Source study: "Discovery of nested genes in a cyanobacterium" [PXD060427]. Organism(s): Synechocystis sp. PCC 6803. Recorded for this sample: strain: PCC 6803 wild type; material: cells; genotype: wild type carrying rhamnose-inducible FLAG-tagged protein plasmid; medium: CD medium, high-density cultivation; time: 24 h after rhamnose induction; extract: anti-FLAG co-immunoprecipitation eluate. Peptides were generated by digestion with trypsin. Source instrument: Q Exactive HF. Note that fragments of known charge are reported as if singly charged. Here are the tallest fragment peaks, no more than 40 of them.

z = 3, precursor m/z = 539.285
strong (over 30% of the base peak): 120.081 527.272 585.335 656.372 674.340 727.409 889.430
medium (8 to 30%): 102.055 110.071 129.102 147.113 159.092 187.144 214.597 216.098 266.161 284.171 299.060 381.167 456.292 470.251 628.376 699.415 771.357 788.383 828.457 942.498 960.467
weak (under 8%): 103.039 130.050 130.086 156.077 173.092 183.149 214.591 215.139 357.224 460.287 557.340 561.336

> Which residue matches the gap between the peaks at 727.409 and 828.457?
Between the peaks lies a gap of 101.048, matching threonine (T), for which the residue mass is 101.048.

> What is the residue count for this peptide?
It has 14 residues.

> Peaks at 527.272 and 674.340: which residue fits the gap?
With a residue mass of 147.068, phenylalanine (F) matches the gap of 147.068.

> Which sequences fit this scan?
#1 RLSVEAATNFGWHK (prob. 99%)

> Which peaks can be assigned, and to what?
[(147.113, "y1"), (284.171, "y2"), (470.251, "y3"), (527.272, "y4"), (674.340, "y5"), (788.383, "y6"), (889.430, "y7"), (960.467, "y8"), (357.224, "b3"), (456.292, "b4"), (585.335, "b5"), (656.372, "b6"), (727.409, "b7"), (828.457, "b8"), (942.498, "b9"), (129.102, "y1-18"), (130.086, "y1-17"), (266.161, "y2-18"), (771.357, "y6-17"), (557.340, "a5"), (628.376, "a6"), (699.415, "a7"), (173.092, "internal-AT"), (216.098, "internal-TN"), (381.167, "internal-GWH"), (102.055, "imm(E)"), (110.071, "imm(H)"), (120.081, "imm(F)"), (159.092, "imm(W)")]